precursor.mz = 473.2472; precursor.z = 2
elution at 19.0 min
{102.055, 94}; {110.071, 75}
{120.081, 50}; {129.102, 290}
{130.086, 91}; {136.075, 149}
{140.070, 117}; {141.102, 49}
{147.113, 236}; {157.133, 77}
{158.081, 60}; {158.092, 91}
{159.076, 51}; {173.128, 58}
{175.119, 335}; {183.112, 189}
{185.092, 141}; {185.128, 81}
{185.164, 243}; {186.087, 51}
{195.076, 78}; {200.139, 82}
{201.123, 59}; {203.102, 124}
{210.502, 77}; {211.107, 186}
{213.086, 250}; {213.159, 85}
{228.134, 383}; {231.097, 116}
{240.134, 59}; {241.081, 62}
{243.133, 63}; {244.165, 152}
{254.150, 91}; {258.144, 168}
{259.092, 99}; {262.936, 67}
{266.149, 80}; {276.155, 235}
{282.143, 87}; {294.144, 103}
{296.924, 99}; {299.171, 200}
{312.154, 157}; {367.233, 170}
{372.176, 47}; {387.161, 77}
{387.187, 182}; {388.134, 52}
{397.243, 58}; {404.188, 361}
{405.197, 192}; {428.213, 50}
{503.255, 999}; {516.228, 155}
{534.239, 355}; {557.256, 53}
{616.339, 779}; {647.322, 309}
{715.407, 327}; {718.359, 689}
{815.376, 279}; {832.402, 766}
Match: INALEEEK
Probability: 99%
Modifications: none
Molecular formula: C40H68N10O16
Error: -1.7 ppm
Intensity explained: 44%
Cleavages seen: 7 of 7
Protein match: GRIP and coiled-coil domain-containing protein 2-like (LOC116301995, A0A6P8IJG5)
Explained peaks:
102.055,imm E
129.102,y1-H2O
130.086,y1-NH3
147.113,y1
200.139,a2
211.107,b2-NH3
228.134,b2
258.144,y2-H2O
276.155,y2
282.143,b3-NH3
299.171,b3
372.176,int(LEE)
387.187,y3-H2O
388.134,int(EEE)
405.197,y3
428.213,int(NALE)
516.228,y4-H2O
534.239,y4
647.322,y5
718.359,y6
815.376,y7-NH3
832.402,y7

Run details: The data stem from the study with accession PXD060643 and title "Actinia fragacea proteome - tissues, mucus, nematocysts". Sample from Actinia fragacea. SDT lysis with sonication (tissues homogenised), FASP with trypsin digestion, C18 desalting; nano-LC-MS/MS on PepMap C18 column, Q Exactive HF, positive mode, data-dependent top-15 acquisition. Sample details: material: nematocysts; extract: SDT buffer protein extract, trypsin digest. enzyme=trypsin. Measurements were performed with Q Exactive HF as the instrument.